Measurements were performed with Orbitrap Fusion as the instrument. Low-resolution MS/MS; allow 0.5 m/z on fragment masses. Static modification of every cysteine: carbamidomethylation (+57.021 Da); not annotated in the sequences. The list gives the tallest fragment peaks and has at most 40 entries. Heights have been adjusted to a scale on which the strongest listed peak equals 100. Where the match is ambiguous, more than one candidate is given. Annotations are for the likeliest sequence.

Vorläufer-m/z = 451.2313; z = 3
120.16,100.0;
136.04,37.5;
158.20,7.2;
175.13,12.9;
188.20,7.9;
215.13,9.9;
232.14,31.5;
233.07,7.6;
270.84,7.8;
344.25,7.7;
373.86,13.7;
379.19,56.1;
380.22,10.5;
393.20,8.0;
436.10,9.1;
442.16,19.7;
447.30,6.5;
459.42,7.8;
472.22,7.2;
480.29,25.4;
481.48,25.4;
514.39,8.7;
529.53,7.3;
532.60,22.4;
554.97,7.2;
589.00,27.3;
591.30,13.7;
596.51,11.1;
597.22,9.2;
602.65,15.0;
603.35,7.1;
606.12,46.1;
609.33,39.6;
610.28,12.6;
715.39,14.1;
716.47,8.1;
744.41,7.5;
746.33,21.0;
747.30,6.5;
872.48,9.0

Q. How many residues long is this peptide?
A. 11 residues.

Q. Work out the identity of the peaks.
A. y1 +R = 175.13 | y2 +G = 232.14 | y3 +M[+15.9949] = 379.19 | y5 +PD = 591.30 | y8^2+ +LTR = 481.48 | y1-NH3 = 158.20 | y2-NH3 = 215.13 | y8-H2O^2+ = 472.22 | b6-NH3 = 744.41 | imm(Y) = 136.04 | y3 isotope = 380.22

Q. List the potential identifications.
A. NLYLTRPDM[+15.9949]GR - 0.99

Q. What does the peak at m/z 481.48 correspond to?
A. The ion y8^2+ gives the peak at m/z 481.48; it corresponds to the last 8 residues (LTRPDMGR), charge 2+.

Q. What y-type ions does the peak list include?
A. y1, y2, y3, y5 and y8.